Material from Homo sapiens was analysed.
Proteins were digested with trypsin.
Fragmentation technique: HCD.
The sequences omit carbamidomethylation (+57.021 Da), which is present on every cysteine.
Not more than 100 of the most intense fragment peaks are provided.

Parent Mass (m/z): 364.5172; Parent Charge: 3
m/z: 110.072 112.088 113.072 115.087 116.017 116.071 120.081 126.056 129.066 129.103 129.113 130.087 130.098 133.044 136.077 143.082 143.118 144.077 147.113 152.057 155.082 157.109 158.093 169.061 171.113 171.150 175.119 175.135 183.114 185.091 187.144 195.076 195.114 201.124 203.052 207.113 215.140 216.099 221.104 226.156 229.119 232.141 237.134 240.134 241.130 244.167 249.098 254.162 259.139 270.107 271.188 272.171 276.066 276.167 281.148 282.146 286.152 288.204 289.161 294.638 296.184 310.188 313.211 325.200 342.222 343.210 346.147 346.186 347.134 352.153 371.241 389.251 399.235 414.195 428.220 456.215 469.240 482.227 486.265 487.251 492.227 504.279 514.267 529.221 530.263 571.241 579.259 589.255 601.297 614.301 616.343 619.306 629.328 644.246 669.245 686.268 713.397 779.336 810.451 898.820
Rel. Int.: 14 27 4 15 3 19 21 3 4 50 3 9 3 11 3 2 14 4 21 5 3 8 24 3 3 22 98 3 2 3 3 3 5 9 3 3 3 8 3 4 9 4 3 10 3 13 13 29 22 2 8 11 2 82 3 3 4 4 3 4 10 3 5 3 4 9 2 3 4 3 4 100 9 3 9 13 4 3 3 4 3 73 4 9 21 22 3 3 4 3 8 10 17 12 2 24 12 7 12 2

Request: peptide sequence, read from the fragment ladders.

Given a precursor m/z of 364.5172 and a charge of 3+, the neutral mass equals 1090.530 Da.

y series from the C-terminal end, starting value H2O + H+ (19.018):
y1 175.119: +156.101 = R
y2 276.167: +101.048 = T
y3 389.251: +113.084 = L/I
y4 504.279: +115.028 = D
y5 619.306: +115.027 = D
y6 779.336: +160.030 = C(+57.02)
Whole peptide (MH+) minus the last y ion: 312.20 = possibly R + R

These singly charged ions give only part of the sequence: <gap 312.20>CDDLTR. I and L are not distinguished.

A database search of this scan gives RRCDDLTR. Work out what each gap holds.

RR accounts for the 312.20 gap (calc. 312.202).
Peptide mass: 1090.530 Da (calculated).

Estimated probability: 99%
Peak identities: 112.088 is immonium R-NH3; 129.113 is a1; 133.044 is immonium C(cam); 157.109 is b2++; 158.093 is y1-NH3; 175.119 is y1; 187.144 is internal LT-CO; 201.124 is internal DL-CO; 215.140 is internal LT; 229.119 is internal DL; 259.139 is y2-NH3; 276.066 is internal CD; 276.167 is y2; 294.638 is b4++; 296.184 is b2-NH3; 313.211 is b2; 352.153 is b5++; 371.241 is y3-H2O; 389.251 is y3; 456.215 is b3-NH3; 486.265 is y4-H2O; 487.251 is y4-NH3; 504.279 is y4; 571.241 is b4-NH3; 601.297 is y5-H2O; 619.306 is y5; 686.268 is b5-NH3; 779.336 is y6